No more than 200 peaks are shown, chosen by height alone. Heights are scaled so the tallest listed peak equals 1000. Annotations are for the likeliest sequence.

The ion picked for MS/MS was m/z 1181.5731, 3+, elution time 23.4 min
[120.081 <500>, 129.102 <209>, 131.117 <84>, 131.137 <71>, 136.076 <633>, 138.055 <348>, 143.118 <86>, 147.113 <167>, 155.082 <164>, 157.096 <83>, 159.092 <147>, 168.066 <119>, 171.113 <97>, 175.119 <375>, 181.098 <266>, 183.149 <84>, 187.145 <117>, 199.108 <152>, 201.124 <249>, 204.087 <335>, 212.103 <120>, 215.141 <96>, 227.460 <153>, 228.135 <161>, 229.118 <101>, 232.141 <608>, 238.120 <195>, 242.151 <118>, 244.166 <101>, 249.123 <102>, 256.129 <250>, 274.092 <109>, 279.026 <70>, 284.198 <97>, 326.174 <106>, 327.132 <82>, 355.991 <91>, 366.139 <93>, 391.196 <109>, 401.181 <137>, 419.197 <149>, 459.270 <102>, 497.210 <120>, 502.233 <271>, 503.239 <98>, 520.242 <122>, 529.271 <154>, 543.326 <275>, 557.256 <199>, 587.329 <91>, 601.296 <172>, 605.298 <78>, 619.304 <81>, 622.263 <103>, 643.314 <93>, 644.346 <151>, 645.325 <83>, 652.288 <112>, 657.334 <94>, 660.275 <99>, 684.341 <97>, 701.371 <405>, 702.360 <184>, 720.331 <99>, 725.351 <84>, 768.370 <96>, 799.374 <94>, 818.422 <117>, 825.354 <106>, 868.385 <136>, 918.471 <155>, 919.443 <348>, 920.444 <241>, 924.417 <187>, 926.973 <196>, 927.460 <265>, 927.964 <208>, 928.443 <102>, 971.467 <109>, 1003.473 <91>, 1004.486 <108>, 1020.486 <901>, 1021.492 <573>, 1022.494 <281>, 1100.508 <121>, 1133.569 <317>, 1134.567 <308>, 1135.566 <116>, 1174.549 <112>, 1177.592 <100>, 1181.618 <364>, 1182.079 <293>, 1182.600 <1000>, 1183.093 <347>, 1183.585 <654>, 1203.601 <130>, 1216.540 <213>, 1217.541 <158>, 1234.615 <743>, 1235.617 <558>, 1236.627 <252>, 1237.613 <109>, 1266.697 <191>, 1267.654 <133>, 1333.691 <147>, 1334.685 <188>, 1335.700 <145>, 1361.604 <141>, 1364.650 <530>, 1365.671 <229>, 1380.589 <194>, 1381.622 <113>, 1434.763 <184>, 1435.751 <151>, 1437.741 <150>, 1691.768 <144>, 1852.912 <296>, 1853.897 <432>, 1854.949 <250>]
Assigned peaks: 175.119 (y1 +R), 232.141 (y2 +G), 459.270 (y4 +NI), 587.329 (y5 +Q), 644.346 (y6 +G), 701.371 (y7 +G), 919.443 (y8 +W[Dioxidation]), 1020.486 (y9 +T), 1133.569 (y10 +I), 1234.615 (y11 +T), 1333.691 (y12 +V), 1434.763 (y13 +T), 1852.912 (y17), 926.973 (y17^2), 229.118 (b2 +DL), 557.256 (b6), 720.331 (b7 +Y), 924.417 (b9 +GF), 1216.540 (b11 +EY), 684.341 (y7-17), 1003.473 (y9-17), 502.233 (y9-17^2), 201.124 (a2), 238.120 (int. PGT-18), 256.129 (int. PGT), 419.197 (int. PGTY), 520.242 (int. PGTYT), 120.081 (F immonium), 136.076 (Y immonium), 159.092 (W immonium), 920.444 (y8 iso1), 1021.492 (y9 iso1), 1022.494 (y9 iso2), 1134.567 (y10 iso1), 1135.566 (y10 iso2), 1217.541 (b11 iso1), 1235.617 (y11 iso1), 1236.627 (y11 iso2), 1334.685 (y12 iso1), 1335.700 (y12 iso2)
Top candidate: DLGDGVYGFEYYPTIPGTYTVTITW[Dioxidation]GGQNIGR, 90%
Formula: C162H232N38O52
Calculated mass: 3541.6678 Da
Mass error: +8.4 ppm
Share of listed intensity explained: 46%
Bonds covered: 18 of 31
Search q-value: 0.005
Measured neutral mass: 3541.697 Da
Residues whose order the peaks leave open: D1-L2, G3-V6, G8-F9, E10-Y11, Y12-I15, P16-Y19, N29-I30

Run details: Experimental condition: strain: H9c2. enzyme=trypsin. The technique used to fragment the peptides was HCD.